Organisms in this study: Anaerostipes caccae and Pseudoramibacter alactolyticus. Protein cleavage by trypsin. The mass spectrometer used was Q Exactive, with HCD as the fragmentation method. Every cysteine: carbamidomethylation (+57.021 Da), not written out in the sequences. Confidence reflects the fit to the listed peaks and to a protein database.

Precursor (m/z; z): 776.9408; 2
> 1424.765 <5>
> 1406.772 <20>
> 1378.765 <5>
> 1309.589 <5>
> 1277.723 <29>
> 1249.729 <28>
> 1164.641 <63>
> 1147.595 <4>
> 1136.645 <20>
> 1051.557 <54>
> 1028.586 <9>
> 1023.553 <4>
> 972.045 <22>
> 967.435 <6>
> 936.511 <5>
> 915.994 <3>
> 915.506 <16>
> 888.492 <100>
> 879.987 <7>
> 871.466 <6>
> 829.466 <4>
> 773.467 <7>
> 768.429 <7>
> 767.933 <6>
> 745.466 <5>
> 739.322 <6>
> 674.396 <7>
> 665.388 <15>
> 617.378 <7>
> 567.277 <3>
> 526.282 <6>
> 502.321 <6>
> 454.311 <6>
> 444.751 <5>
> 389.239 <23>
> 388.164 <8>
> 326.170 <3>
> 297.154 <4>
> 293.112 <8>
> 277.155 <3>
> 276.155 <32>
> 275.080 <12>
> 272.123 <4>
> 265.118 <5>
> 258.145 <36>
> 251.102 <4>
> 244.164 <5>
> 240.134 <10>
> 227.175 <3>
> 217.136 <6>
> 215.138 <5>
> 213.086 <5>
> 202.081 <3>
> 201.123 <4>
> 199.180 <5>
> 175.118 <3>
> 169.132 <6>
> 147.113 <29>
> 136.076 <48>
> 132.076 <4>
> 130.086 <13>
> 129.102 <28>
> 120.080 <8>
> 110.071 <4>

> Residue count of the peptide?
Residue count: 13.

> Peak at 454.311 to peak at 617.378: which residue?
Gap of 163.067 observed, consistent with residue mass 163.063 for tyrosine (Y).

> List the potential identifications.
RIALYGVDYLIEK (almost certain)

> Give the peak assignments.
129.102 is y1-H2O; 130.086 is y1-NH3; 136.076 is imm Y; 147.113 is y1; 199.180 is LI-CO internal; 227.175 is LI internal; 258.145 is y2-H2O; 272.123 is GVD internal; 276.155 is y2; 277.155 is LY internal; 389.239 is y3; 444.751 is b8++; 454.311 is b4; 502.321 is y4; 526.282 is b9++; 617.378 is b5; 665.388 is y5; 674.396 is b6; 745.466 is a7; 767.933 is parent-H2O++; 768.429 is parent-NH3++; 773.467 is b7; 871.466 is b8-NH3; 888.492 is b8; 936.511 is y8; 1051.557 is b9; 1136.645 is a10; 1164.641 is b10; 1249.729 is a11; 1277.723 is b11; 1378.765 is y12-H2O; 1406.772 is b12

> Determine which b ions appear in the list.
b4, b5, b6, b7, b8, b9, b10, b11 and b12.

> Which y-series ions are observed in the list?
y1, y2, y3, y4, y5 and y8.

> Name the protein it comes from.
Formate acetyltransferase (pflB, E6MHQ6, Pseudoramibacter alactolyticus), residues 180 to 192.